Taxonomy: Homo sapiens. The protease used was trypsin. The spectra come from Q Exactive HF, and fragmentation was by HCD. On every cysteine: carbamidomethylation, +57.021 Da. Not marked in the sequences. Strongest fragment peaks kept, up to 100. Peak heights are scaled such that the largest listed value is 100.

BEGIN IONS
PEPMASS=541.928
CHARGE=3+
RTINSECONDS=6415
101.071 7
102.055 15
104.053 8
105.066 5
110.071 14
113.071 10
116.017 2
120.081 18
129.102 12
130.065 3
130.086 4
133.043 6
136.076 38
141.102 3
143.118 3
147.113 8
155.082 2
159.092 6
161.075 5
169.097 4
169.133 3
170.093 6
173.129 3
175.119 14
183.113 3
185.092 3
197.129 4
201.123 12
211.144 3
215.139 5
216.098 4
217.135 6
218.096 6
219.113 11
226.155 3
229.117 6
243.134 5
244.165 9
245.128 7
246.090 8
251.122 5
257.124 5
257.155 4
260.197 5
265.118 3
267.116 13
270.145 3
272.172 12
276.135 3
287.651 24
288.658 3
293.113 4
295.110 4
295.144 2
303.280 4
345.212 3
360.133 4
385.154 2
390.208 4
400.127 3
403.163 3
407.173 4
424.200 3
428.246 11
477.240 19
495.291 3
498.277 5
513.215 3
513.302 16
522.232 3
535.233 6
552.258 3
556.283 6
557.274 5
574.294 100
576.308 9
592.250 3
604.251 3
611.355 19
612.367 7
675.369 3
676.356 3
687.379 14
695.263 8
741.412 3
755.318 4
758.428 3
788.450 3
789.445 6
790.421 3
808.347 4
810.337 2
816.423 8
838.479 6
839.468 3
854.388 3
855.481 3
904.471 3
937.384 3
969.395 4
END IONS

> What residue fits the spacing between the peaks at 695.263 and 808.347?
The gap equals 113.084 and corresponds to leucine or isoleucine (L/I), which has a residue mass of 113.084.

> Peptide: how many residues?
13 residues.

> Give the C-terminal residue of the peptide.
Arginine, written R.

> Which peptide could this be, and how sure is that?
MFQQCLELPSQSR, 0.99

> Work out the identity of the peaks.
175.119 (y1 +R), 390.208 (y3 +QS), 477.240 (y4 +S), 574.294 (y5 +P), 287.651 (y5²⁺), 687.379 (y6 +L), 816.423 (y7 +E), 407.173 (b3 +MFQ), 535.233 (b4 +Q), 695.263 (b5 +C), 808.347 (b6 +L), 937.384 (b7 +E), 556.283 (y5-H2O), 251.122 (a2), 385.154 (internal CLE-H2O), 403.163 (internal CLE), 101.071 (imm. Q), 102.055 (imm. E), 104.053 (imm. M), 120.081 (imm. F), 133.043 (imm. C(cam))

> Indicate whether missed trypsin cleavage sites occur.
Count: 0.

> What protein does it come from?
Nck-associated protein 1 (NCKAP1, Q9Y2A7), residues 552 to 564.

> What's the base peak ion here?
m/z 574.294 is due to y5, that is, the last 5 residues (PSQSR), charge 1+.